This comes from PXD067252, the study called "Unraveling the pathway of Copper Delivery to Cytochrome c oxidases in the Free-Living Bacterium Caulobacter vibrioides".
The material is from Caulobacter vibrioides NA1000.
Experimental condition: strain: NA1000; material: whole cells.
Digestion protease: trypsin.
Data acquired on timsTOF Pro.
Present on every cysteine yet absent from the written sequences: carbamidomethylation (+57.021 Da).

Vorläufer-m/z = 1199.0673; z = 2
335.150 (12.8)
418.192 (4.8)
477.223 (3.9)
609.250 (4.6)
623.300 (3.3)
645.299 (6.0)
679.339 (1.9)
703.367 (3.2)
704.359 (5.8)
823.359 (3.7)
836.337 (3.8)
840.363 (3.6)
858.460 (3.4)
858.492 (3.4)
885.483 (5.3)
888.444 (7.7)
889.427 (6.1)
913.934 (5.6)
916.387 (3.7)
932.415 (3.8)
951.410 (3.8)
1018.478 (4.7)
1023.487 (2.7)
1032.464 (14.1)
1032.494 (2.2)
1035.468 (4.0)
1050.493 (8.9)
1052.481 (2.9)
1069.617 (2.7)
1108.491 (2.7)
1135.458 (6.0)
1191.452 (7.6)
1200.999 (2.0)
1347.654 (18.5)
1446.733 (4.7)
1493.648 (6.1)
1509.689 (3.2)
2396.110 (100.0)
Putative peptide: VDFTGTSDQVPTNFNAPASICR (90%)
Formula: C102H157N29O36S
Theoretical neutral mass: 2396.1067 Da
Mass error: +5.6 ppm
Explained intensity: 31%
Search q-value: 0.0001
Protein match: N-methylhydantoinase HyuB (CCNA_02454, A0A0H3C9T9)
Position in protein: 947-968
Species: Caulobacter vibrioides
Measured neutral mass: 2396.120 Da
Stretches of unproven order: V1-F3, T4-D8, P11-F14, N15-A16, P17-I20, C21-R22
Annotation: 335.150 = y2, 645.299 = int(PTNFNA), 703.367 = y6, 823.359 = b8, 888.444 = y8, 951.410 = b9, 1018.478 = y19²⁺, 1032.464 = b10-H2O, 1050.493 = b10, 1347.654 = y12, 1446.733 = y13, 1509.689 = b14